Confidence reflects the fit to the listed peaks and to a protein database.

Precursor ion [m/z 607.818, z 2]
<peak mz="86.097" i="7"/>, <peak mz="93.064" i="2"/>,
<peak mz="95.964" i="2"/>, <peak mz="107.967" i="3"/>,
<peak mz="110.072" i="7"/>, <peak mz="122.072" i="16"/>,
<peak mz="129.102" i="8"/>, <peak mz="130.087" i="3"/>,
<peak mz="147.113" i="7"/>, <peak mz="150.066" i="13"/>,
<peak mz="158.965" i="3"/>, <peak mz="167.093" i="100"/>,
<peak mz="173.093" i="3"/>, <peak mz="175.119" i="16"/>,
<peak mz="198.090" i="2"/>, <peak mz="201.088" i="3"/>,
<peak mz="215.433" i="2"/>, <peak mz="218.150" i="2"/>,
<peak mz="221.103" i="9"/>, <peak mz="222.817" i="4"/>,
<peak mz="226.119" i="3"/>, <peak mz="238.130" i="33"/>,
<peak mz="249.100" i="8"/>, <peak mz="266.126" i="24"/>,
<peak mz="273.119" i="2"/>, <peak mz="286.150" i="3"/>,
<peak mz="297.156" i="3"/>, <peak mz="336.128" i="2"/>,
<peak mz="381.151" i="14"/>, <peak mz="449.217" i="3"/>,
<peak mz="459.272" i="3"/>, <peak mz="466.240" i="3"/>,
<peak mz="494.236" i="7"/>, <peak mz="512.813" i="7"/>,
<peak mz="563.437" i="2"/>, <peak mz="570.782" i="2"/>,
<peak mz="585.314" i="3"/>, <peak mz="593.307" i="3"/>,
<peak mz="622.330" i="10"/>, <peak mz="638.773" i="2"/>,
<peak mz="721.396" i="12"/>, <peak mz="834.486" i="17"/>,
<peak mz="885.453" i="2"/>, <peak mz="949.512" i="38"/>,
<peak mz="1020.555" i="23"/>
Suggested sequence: H[Carbamidomethyl]ADIVYGVQR, 0.55; else [Carbamidomethyl]-HADIVYGVQR, 0.30
Localization is not certain.
From protein: RFX-type winged-helix domain-containing protein (BJF96_g1402, A0A2J8E2X3); Protein positions: 636-645; Observed mass: 1213.621 Da
Matched peaks, assuming the first: immonium L/I 86.097, immonium H 110.072, a1 167.093, y1 175.119, a2 238.130, b2 266.126, y2-17 286.150, b5^2 297.156, b3 381.151, y4 459.272, a4 466.240, b4 494.236, b5 593.307, y5 622.330, y6 721.396, y7 834.486, y8 949.512, y9 1020.555

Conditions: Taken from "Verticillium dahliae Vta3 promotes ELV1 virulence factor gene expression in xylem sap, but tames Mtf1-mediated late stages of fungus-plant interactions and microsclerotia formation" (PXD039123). The sample was sourced from Verticillium dahliae JR2. The study examines how the transcription factor Vta3 of the tomato wilt fungus Verticillium dahliae controls virulence genes and the regulator Mtf1. For proteomics, GFP-Trap pull-downs from the wild type, a free-GFP strain and a Vta3-GFP strain tested whether Mtf1 co-purifies with Vta3. Recorded for this sample: strain: JR2; material: mycelium; medium: potato dextrose medium; time: 5 days growth; extract: GFP-Trap pull-down eluate. The peptides result from digestion with trypsin. Acquired on Q Exactive HF. Note that fragments of known charge are reported as if singly charged.